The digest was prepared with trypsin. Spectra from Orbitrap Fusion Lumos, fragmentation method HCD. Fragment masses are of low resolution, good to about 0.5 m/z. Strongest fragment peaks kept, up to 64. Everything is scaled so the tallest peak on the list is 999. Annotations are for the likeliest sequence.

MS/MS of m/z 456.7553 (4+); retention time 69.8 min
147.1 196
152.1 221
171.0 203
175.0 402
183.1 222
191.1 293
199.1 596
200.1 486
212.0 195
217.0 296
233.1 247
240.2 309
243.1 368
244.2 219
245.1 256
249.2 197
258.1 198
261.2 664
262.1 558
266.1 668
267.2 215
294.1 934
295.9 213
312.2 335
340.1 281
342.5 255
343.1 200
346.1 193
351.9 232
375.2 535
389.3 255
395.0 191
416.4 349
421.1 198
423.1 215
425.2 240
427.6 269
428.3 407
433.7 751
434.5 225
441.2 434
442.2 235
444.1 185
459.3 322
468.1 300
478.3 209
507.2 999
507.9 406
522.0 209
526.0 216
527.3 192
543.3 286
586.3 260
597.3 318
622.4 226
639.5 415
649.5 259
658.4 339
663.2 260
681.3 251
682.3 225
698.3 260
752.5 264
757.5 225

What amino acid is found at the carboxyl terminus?
Lysine, K.

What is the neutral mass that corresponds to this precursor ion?
A neutral mass of 1822.992 Da follows from (m/z − 1.00728) × 4.

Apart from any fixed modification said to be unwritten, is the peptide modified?
Negative.

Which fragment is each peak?
y1 +K (147.1) | y2 +N (261.2) | y3 +K (389.3) | y5 +LH (639.5) | y6 +L (752.5) | y7^2+ +N (433.7) | y8^2+ +F (507.2) | b2 +TP (199.1) | b3 +L (312.2) | b4 +E (441.2) | y2-18 (243.1) | y5-17 (622.4) | b6-17 (681.3)

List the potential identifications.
{"TPLEQEIFNLLHKNK": "99%"}